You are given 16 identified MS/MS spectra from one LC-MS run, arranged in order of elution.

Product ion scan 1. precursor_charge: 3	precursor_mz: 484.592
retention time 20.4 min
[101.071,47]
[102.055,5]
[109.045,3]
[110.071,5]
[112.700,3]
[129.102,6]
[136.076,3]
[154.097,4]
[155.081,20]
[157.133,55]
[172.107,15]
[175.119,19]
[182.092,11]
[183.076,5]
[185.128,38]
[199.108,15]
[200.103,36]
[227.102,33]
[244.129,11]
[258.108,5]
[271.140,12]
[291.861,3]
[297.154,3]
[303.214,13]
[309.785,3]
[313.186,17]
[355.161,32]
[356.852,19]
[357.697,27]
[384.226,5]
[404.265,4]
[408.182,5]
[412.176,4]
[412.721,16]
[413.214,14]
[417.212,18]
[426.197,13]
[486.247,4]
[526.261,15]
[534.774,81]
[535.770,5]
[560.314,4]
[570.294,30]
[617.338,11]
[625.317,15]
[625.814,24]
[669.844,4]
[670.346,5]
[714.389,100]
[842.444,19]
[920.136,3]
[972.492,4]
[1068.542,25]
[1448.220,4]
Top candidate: LAQAPEQPGQEKR (prob. 0.99)
Intensity explained: 86% | Organism: Mus musculus | Stretches of unproven order: Q10-E11
Fragment ions:
  101.071 Imm-Q
  102.055 Imm-E
  155.081 int(PG)
  157.133 a2
  172.107 int(AQ-28)
  175.119 y1
  185.128 b2
  199.108 int(PE-28)
  200.103 int(AQ)
  227.102 int(PE)
  258.108 int(EQ)
  271.140 int(AQA)
  297.154 int(QAP)
  303.214 y2
  313.186 b3
  355.161 int(PEQ)
  357.697 y6(2+)
  384.226 b4
  412.721 y7-18(2+)
  413.214 y7-17(2+)
  426.197 int(QAPE)
  486.247 y8(2+)
  526.261 y9-17(2+)
  534.774 y9(2+)
  560.314 y4
  570.294 y10(2+)
  617.338 y5
  625.317 y11-18(2+)
  625.814 y11-17(2+)
  669.844 y12(2+)
  670.346 y12(2+) 13C
  714.389 y6
  842.444 y7
  1068.542 y9

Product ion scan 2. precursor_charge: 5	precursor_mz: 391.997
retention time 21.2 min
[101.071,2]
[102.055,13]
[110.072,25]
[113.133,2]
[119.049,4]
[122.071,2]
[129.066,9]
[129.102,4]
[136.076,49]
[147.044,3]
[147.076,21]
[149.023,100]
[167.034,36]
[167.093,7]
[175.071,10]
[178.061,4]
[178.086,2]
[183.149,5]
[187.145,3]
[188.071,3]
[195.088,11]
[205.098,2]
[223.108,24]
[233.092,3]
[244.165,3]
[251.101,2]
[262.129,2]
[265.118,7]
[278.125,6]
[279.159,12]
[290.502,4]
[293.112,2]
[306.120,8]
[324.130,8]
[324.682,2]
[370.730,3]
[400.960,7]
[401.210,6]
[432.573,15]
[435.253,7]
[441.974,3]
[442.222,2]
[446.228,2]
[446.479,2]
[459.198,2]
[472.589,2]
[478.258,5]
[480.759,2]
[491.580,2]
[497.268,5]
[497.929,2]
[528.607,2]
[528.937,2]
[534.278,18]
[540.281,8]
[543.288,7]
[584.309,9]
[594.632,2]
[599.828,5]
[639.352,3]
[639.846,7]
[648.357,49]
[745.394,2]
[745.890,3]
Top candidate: SSYEGHPLSEERRPSPK (prob. 0.99)
Intensity explained: 59% | Organism: Mus musculus | Stretches of unproven order: S9-E10, R12-S15, P16-K17
Fragment ions:
  102.055 Imm-E
  110.072 Imm-H
  129.102 y1-18
  136.076 Imm-Y
  147.076 a2
  167.093 int(GH-28)
  175.071 b2
  195.088 int(GH)
  223.108 int(SY-28)
  233.092 int(SY-18)
  244.165 y2
  251.101 int(SY)
  265.118 int(YE-28)
  290.502 y7(3+)
  293.112 int(YE)
  306.120 int(EGH-18)
  324.130 int(EGH)
  370.730 y6(2+)
  432.573 y11(3+)
  435.253 y7(2+)
  478.258 y12(3+)
  497.268 y13(3+)
  534.278 y9-18(2+)
  540.281 y14(3+)
  543.288 y9(2+)
  594.632 y15(3+)
  599.828 y10(2+)
  639.352 y11-18(2+)
  639.846 y11-17(2+)
  648.357 y11(2+)
  745.394 y13(2+)
  745.890 y13(2+) 13C

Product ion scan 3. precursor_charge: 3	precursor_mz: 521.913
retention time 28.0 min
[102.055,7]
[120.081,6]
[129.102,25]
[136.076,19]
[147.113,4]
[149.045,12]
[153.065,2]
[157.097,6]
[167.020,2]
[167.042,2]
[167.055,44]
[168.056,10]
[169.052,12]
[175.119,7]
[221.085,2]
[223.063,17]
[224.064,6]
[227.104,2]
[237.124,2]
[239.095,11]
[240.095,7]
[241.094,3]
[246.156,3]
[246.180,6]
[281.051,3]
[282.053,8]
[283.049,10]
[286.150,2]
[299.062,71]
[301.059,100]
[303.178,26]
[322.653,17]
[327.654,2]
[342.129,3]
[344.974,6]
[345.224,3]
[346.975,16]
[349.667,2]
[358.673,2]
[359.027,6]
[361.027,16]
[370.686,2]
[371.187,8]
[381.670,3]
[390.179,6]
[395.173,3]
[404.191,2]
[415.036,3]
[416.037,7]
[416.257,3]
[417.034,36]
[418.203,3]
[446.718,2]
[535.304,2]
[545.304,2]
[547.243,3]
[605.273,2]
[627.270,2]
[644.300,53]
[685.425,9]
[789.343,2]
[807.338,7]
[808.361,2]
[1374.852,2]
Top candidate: VGTKC[+57.0215]C[+57.0215]TLPEDQR (prob. 0.99)
Intensity explained: 25% | Organism: Mus musculus | Stretches of unproven order: V1-G2, T3-L8
Fragment ions:
  102.055 Imm-E
  129.102 a2
  157.097 b2
  175.119 y1
  286.150 y2-17
  303.178 y2
  322.653 y5(2+)
  342.129 int(PED)
  370.686 y6-17(2+)
  390.179 int(TKC[+57.0215])
  395.173 b7-18(2+)
  418.203 y3
  547.243 y4
  627.270 y5-17
  644.300 y5
  789.343 b7-18

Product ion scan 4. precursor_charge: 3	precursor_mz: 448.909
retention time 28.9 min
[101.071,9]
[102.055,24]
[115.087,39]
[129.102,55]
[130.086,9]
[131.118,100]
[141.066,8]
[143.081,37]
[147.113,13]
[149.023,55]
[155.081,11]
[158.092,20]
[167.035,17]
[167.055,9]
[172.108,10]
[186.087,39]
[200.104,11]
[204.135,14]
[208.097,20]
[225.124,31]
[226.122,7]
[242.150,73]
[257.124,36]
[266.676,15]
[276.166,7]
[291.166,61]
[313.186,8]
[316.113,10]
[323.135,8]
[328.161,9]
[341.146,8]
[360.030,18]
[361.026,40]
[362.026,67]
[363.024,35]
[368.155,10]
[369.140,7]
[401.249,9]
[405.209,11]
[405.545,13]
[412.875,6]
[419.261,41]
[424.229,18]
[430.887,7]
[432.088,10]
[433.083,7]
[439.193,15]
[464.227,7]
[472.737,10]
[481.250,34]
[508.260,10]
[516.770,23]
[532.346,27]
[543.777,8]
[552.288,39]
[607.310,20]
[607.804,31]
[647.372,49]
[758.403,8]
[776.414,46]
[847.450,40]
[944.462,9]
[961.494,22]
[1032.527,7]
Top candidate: LQAANAEDIKSGK (prob. 0.99)
Intensity explained: 66% | Organism: Mus musculus | Stretches of unproven order: L1-Q2
Fragment ions:
  101.071 Imm-Q
  102.055 Imm-E
  115.087 int(AA-28)
  129.102 y1-18
  130.086 y1-17
  143.081 int(AA)
  147.113 y1
  158.092 int(AN-28)
  172.108 int(QA-28)
  186.087 int(AN)
  200.104 int(QA)
  204.135 y2
  225.124 b2-17
  242.150 b2
  257.124 int(AAN)
  266.676 y5(2+)
  291.166 y3
  313.186 b3
  316.113 int(AED)
  328.161 int(AANA)
  401.249 y4-18
  419.261 y4
  424.229 y8(2+)
  472.737 y9-17(2+)
  481.250 y9(2+)
  508.260 y10-17(2+)
  516.770 y10(2+)
  532.346 y5
  543.777 y11-17(2+)
  552.288 y11(2+)
  607.310 y12-18(2+)
  607.804 y12-17(2+)
  647.372 y6
  758.403 y7-18
  776.414 y7
  847.450 y8
  944.462 y9-17
  961.494 y9
  1032.527 y10

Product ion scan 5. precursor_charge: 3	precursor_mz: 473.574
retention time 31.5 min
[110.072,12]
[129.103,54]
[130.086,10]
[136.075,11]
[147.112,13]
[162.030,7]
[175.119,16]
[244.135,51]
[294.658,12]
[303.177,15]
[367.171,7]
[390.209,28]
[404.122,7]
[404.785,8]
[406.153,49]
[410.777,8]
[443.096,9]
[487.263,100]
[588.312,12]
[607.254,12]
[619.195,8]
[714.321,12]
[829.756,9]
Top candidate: KMGNDVSVTPGSAR (prob. 0.90)
Intensity explained: 49% | Organism: Mus musculus | Stretches of unproven order: K1-V8, G11-A13
Fragment ions:
  175.119 y1
  244.135 y5(2+)
  294.658 y6(2+)
  390.209 y4
  487.263 y5
  588.312 y6
  714.321 b7-18

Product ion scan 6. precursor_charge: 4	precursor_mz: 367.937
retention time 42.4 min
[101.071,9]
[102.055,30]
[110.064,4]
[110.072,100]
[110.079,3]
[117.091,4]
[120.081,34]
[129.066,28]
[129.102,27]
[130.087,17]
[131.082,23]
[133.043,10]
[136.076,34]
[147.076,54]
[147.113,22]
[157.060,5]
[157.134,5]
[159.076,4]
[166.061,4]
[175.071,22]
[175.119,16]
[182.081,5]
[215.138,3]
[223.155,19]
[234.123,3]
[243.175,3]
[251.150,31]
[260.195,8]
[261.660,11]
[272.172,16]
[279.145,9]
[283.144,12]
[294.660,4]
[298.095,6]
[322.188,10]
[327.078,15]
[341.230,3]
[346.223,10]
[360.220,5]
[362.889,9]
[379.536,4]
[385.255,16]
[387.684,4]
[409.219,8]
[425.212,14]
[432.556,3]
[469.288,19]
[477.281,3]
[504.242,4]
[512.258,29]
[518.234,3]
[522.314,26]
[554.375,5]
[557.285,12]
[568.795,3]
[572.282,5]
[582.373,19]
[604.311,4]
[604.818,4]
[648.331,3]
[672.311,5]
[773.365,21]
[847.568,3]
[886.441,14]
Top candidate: SSSALHITDC[+57.0215]HLK (prob. 0.99)
Intensity explained: 47% | Stretches of unproven order: C10-H11
Fragment ions:
  110.072 Imm-H
  129.102 y1-18
  130.087 y1-17
  133.043 Imm-C(cam)
  147.076 a2
  147.113 y1
  157.060 b2-18
  175.071 b2
  243.175 y2-17
  260.195 y2
  279.145 y4(2+)
  283.144 b6-18(2+)
  322.188 int(ALH)
  379.536 y9(3+)
  409.219 int(SALH)
  512.258 y8(2+)
  557.285 y4
  568.795 y9(2+)
  604.311 y10(2+)
  604.818 y10(2+) 13C
  672.311 y5
  773.365 y6
  886.441 y7
Probably co-isolated: RLAQIHIPR (3+, m/z 368.56): y1 175.119, y2 272.172, b3 341.230, y3 385.255, b4 469.288, y4 522.314, b5 582.373

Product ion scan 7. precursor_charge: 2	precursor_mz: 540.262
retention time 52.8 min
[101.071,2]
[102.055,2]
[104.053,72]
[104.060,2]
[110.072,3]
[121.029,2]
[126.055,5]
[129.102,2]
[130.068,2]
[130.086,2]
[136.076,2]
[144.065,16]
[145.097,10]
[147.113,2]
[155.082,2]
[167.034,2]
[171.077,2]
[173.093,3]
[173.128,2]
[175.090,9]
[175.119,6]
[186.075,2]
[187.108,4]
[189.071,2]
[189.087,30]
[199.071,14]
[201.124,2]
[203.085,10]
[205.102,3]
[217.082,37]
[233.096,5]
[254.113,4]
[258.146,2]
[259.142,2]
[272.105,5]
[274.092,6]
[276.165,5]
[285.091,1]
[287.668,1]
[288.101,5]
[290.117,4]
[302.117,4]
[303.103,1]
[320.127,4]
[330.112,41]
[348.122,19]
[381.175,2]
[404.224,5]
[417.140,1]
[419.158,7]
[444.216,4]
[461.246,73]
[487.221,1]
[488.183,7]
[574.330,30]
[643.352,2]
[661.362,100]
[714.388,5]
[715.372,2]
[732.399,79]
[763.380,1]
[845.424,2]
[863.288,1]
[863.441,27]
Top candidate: DTMASIGQTR (prob. 0.99)
Intensity explained: 87% | Stretches of unproven order: D1-T2
Fragment ions:
  101.071 Imm-Q
  104.053 Imm-M
  173.128 int(SI-28)
  175.090 int(MA-28)
  175.119 y1
  189.087 a2
  199.071 b2-18
  201.124 int(SI)
  203.085 int(MA)
  205.102 int(TM-28)
  217.082 b2
  233.096 int(TM)
  258.146 int(SIG)
  259.142 y2-17
  272.105 int(MAS-18)
  276.165 y2
  287.668 y5(2+)
  290.117 int(MAS)
  320.127 a3
  330.112 b3-18
  348.122 b3
  404.224 y3
  419.158 b4
  444.216 y4-17
  461.246 y4
  488.183 b5-18
  574.330 y5
  643.352 y6-18
  661.362 y6
  714.388 y7-18
  715.372 y7-17
  732.399 y7
  845.424 y8-18
  863.441 y8

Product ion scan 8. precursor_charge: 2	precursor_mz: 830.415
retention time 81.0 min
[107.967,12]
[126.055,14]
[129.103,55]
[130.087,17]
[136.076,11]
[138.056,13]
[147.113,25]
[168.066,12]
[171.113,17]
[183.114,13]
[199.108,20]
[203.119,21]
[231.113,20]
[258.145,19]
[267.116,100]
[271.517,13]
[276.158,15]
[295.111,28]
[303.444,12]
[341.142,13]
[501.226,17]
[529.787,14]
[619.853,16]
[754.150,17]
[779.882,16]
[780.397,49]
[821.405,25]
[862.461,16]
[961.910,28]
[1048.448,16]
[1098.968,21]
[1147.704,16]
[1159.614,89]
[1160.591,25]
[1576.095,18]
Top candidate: TPNTSPAELKDMVEK (prob. 0.90)
Intensity explained: 40% | Organism: Mus musculus | Stretches of unproven order: N3-S5, P6-E8, L9-V13
Fragment ions:
  129.103 y1-18
  130.087 y1-17
  147.113 y1
  171.113 a2
  199.108 b2
  258.145 y2-18
  276.158 y2
  501.226 b5
  779.882 y14(2+)
  821.405 precursor-18(2+)
  862.461 y7
  1159.614 y10

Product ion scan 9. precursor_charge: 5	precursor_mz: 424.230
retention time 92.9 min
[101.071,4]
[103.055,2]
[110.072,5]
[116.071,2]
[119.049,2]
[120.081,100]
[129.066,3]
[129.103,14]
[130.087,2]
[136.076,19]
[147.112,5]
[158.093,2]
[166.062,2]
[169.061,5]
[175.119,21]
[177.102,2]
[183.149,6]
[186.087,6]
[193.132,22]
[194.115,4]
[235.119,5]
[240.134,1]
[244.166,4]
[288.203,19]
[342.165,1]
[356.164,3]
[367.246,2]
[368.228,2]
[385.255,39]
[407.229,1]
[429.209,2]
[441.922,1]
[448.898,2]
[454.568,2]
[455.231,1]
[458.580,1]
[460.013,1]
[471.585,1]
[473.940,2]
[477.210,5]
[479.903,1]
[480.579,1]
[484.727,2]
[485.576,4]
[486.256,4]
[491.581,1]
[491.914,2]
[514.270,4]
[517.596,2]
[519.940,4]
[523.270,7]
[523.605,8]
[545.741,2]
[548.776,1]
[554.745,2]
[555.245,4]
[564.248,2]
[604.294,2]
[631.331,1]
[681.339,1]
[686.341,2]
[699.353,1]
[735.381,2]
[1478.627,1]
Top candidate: GQKDNRPGDKFQLTFPLR (prob. 0.99)
Intensity explained: 61% | Organism: Mus musculus | Stretches of unproven order: G1-Q2, K3-D4, N5-R6, P7-D9, F11-Q12, L13-F15
Fragment ions:
  101.071 Imm-Q
  120.081 Imm-F
  158.093 a2
  169.061 b2-17
  175.119 y1
  186.087 b2
  193.132 y3(2+)
  288.203 y2
  367.246 y3-18
  368.228 y3-17
  385.255 y3
  429.209 b4
  484.727 b9(2+)
  514.270 int(KDNR)
  548.776 b10(2+)
  681.339 b6-18
  686.341 b12(2+)
  699.353 b6

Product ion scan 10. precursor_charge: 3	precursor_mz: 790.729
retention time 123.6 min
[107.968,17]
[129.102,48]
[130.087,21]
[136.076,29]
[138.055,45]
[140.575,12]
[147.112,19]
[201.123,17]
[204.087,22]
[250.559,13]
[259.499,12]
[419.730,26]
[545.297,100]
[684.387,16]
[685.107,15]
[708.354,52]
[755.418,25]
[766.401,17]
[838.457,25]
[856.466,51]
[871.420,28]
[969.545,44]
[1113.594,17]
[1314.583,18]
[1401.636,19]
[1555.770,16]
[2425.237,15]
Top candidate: RLEWVATISGGGGNTYYPDSVK (prob. 0.90)
Intensity explained: 75% | Organism: Mus musculus | Stretches of unproven order: R1-V5, G11-T15, P18-V21
Fragment ions:
  129.102 y1-18
  130.087 y1-17
  136.076 Imm-Y
  147.112 y1
  201.123 int(IS)
  419.730 b7-18(2+)
  545.297 y5
  684.387 b5
  708.354 y6
  755.418 b6
  838.457 b7-18
  856.466 b7
  871.420 y7
  969.545 b8
  1113.594 b10
  1314.583 y13
  1401.636 y14

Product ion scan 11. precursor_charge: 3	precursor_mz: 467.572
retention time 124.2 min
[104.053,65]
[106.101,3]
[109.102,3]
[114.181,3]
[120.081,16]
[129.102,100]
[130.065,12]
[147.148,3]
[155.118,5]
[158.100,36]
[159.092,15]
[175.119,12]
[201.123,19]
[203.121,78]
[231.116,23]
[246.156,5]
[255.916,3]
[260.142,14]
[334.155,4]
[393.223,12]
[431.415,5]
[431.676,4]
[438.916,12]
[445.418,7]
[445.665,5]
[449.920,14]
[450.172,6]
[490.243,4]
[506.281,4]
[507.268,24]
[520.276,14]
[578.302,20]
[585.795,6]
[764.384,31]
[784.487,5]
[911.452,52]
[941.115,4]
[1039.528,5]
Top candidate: MVMKFWANFAR (prob. 0.99)
Intensity explained: 61% | Stretches of unproven order: M1-V2
Fragment ions:
  104.053 Imm-M
  120.081 Imm-F
  159.092 Imm-W
  175.119 y1
  203.121 a2
  231.116 b2
  246.156 y2
  260.142 int(MK)
  334.155 int(FW)
  393.223 y3
  506.281 int(VMKF)
  507.268 y4
  520.276 y8(2+)
  578.302 y5
  585.795 y9(2+)
  764.384 y6
  911.452 y7

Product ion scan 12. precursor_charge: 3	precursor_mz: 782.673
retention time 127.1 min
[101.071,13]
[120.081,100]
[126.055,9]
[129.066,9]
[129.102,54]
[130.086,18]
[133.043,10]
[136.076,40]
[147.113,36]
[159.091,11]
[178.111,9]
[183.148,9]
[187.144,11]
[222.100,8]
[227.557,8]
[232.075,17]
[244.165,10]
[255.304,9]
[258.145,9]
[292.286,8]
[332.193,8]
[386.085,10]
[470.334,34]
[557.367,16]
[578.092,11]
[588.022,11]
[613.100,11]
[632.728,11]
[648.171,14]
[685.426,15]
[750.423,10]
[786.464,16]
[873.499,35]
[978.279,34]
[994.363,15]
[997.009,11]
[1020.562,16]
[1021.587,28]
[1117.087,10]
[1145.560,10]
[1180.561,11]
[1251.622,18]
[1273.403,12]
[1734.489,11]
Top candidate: EC[+57.0215]C[+57.0215]DTQDSVAC[+57.0215]FSTQSPLLK (prob. 0.90)
Intensity explained: 60% | Organism: Mus musculus | Stretches of unproven order: E1-V9, A10-C11
Fragment ions:
  101.071 Imm-Q
  120.081 Imm-F
  129.102 y1-18
  130.086 y1-17
  133.043 Imm-C(cam)
  147.113 y1
  187.144 y3(2+)
  232.075 int(AC[+57.0215])
  258.145 int(SVA)
  470.334 y4
  557.367 y5
  648.171 b5-18
  685.426 y6
  786.464 y7
  873.499 y8
  978.279 b8-18
  1020.562 y9
  1251.622 y11

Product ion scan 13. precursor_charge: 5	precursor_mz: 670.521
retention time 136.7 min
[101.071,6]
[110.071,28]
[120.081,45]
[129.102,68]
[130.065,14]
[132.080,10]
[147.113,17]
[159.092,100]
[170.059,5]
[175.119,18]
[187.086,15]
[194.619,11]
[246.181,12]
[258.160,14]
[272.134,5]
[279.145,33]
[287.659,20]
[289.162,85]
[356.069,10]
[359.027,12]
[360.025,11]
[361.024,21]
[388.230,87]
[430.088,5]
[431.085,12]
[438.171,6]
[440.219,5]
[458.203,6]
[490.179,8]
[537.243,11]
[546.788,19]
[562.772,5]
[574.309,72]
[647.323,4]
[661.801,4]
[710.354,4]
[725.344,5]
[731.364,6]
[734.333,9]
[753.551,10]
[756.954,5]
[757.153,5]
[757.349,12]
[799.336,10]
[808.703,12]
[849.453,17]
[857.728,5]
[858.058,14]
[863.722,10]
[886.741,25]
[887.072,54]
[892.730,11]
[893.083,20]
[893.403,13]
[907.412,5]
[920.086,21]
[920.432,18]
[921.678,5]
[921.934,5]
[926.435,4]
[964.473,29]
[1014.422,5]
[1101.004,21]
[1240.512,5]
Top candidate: GQDHVDFSQPEPHTVLFHEPGSFSVWVGGR (prob. 0.90)
Intensity explained: 51% | Organism: Mus musculus | Stretches of unproven order: G1-H4, D6-F7, S8-Q9, P10-E11, P12-E19, P20-F23
Fragment ions:
  101.071 Imm-Q
  110.071 Imm-H
  120.081 Imm-F
  159.092 Imm-W
  175.119 y1
  194.619 y4(2+)
  272.134 y3-17
  279.145 y5-17(2+)
  287.659 y5(2+)
  289.162 y3
  388.230 y4
  438.171 b4
  537.243 b5
  574.309 y5
  734.333 b19(3+)
  799.336 b7
  863.722 b23(3+)
  892.730 b24(3+)
  1014.422 b9
  1101.004 b19(2+)
  1240.512 b11

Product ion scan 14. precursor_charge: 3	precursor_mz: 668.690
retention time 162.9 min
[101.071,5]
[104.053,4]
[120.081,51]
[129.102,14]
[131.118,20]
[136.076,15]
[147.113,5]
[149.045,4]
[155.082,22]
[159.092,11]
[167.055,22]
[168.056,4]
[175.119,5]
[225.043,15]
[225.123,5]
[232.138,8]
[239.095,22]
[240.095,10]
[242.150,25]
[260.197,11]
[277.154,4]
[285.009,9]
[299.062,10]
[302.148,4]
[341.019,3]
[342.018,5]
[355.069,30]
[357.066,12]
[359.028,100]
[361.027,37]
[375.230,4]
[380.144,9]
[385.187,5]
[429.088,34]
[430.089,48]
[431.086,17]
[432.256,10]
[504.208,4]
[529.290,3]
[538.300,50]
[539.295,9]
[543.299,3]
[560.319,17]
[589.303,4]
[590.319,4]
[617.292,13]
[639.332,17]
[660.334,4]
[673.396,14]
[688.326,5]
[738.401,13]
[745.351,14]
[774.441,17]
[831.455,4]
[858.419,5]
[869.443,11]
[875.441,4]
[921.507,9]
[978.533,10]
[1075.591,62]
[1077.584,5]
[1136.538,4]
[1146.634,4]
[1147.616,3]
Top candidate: LQPDSGFLAPGFTLQTVGR (prob. 0.99)
Intensity explained: 36% | Organism: Mus musculus | Stretches of unproven order: L1-Q2, P3-F7, T16-V17
Fragment ions:
  101.071 Imm-Q
  120.081 Imm-F
  175.119 y1
  225.123 b2-17
  232.138 y2
  242.150 b2
  302.148 int(PGF)
  432.256 y4
  504.208 int(PDSGF)
  529.290 y10-18(2+)
  538.300 y10(2+)
  543.299 y5-17
  560.319 y5
  617.292 int(PDSGFL)
  673.396 y6
  745.351 b7
  774.441 y7
  858.419 b8
  921.507 y8
  978.533 y9
  1075.591 y10
  1146.634 y11
Probably co-isolated: KLFAWDNFNMVTYDIK (3+, m/z 669.00): y1 147.113, y2 260.197, y5 639.332, y6 738.401, y7 869.443, b7 875.441

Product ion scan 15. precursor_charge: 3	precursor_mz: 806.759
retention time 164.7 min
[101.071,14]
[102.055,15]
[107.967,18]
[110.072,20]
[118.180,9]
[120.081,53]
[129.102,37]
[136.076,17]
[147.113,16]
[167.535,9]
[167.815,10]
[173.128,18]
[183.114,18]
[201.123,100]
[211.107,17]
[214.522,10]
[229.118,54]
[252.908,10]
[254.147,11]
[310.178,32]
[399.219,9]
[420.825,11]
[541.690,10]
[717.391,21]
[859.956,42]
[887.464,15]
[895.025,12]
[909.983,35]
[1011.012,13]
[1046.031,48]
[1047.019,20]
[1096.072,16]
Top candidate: EVVADSVWVDVKDSC[+57.0215]IGTLVVK (prob. 0.90)
Intensity explained: 55% | Organism: Mus musculus | Stretches of unproven order: E1-V2, D5-V7, W8-V9, D10-L19
Fragment ions:
  102.055 a1
  129.102 y1-18
  147.113 y1
  173.128 y3(2+)
  201.123 a2
  211.107 b2-18
  229.118 b2
  310.178 b3-18
  399.219 b4
  717.391 y13(2+)
  859.956 y15(2+)
  1046.031 y19(2+)

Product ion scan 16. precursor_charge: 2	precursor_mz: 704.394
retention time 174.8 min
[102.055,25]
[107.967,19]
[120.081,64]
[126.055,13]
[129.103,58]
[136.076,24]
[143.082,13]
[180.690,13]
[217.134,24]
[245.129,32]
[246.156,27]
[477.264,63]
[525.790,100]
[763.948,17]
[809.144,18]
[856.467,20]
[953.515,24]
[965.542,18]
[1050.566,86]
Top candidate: FPLPPPLVWDAR (prob. 0.90)
Intensity explained: 67% | Organism: Mus musculus | Stretches of unproven order: F1-P2, P6-D10, A11-R12
Fragment ions:
  120.081 Imm-F
  217.134 a2
  245.129 b2
  246.156 y2
  477.264 y8(2+)
  525.790 y9(2+)
  856.467 y7
  953.515 y8
  1050.566 y9

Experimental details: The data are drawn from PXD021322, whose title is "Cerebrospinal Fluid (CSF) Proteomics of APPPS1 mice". The sample is from Mus musculus. 5 µL CSF denatured in urea/thiourea, reduced with DTT, alkylated with IAA, digested with LysC and trypsin, desalted on C18 StageTips; label-free 270 min nanoLC on 50 cm PepMap C18, Q Exactive top-10 DDA, two technical replicates. Sample details: material: cerebrospinal fluid; time: adult. Digestion: trypsin. MS/MS on Q Exactive, fragmentation by HCD.